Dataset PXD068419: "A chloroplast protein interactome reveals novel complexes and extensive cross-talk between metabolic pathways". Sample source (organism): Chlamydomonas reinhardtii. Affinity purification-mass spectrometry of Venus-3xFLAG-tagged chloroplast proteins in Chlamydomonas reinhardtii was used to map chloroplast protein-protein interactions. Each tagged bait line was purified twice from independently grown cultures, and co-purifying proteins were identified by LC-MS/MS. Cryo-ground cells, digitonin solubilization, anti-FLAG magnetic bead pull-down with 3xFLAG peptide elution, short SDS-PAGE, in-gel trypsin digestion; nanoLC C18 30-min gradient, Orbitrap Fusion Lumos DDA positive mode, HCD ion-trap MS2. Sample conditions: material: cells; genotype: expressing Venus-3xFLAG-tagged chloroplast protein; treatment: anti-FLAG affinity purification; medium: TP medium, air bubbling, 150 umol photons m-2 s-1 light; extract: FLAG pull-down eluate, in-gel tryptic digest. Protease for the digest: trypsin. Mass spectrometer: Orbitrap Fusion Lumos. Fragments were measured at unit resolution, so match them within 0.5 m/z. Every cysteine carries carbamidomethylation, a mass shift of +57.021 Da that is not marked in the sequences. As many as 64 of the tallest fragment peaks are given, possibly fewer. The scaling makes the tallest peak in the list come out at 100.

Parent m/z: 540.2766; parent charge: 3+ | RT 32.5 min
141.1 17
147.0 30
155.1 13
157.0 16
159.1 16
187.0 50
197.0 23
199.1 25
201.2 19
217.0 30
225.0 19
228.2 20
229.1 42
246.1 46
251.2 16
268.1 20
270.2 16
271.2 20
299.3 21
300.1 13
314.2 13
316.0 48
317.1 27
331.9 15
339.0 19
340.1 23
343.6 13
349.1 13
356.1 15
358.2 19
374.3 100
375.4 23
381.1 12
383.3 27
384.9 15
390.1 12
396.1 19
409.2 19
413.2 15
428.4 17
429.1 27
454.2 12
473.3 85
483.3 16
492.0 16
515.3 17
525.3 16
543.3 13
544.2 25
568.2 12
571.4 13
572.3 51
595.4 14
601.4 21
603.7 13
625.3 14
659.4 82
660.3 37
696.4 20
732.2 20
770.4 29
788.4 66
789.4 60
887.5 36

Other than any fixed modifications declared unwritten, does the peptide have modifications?
No modifications to list.

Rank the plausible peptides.
ADELDSTVESVVGAVK (99%)

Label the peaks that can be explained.
| m/z | ion |
|---|---|
| 147.0 | y1 |
| 187.0 | b2 |
| 229.1 | y2-NH3 |
| 246.1 | y2 |
| 316.0 | b3 |
| 317.1 | y3 |
| 374.3 | y4 |
| 375.4 | y4 M+1 |
| 429.1 | b4 |
| 473.3 | y5 |
| 544.2 | b5 |
| 572.3 | y6 |
| 659.4 | y7 |
| 660.3 | y7 M+1 |
| 732.2 | b7 |
| 788.4 | y8 |
| 887.5 | y9 |